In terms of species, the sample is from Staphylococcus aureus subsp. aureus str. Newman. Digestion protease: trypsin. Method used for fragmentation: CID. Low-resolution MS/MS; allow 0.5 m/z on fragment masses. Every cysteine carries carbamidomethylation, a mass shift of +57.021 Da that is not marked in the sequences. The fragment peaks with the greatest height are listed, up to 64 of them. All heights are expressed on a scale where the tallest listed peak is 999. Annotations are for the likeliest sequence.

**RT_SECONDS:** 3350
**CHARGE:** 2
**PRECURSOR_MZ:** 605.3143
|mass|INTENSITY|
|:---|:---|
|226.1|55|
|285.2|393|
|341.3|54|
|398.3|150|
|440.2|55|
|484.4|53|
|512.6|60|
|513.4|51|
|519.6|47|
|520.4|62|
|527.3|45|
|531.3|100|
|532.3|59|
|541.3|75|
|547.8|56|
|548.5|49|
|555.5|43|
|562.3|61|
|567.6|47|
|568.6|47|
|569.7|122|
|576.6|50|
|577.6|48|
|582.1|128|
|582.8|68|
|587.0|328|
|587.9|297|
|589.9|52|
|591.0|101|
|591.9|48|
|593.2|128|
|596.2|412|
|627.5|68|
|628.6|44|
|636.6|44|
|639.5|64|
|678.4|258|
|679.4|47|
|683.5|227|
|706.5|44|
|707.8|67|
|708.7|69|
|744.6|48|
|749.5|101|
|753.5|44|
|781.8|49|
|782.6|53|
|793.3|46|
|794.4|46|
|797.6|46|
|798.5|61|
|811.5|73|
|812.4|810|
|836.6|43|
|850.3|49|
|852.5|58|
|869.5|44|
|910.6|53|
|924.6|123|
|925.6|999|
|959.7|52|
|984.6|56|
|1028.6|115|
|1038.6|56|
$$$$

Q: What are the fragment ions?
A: y8 = 925.6; y7 = 812.4; precursor-H2O 2+ = 596.2; b3 = 285.2; y6 = 683.5; b4 = 398.3; b8-NH3 = 852.5; b9 = 984.6; y2 = 226.1; y3 = 341.3; y7-H2O = 794.4; b5 = 527.3; b8 = 869.5; b7-NH3 = 753.5

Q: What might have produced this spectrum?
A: NGLIENEVDAK(+8)
ID confidence: confident
Next best: none

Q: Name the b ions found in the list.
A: b3, b4, b5, b8 and b9.

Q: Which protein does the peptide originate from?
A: D-isomer specific 2-hydroxyacid dehydrogenase family protein (NWMN_1754, A0A0H3KDL7), residues 303 to 313.

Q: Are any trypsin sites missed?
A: No site was missed.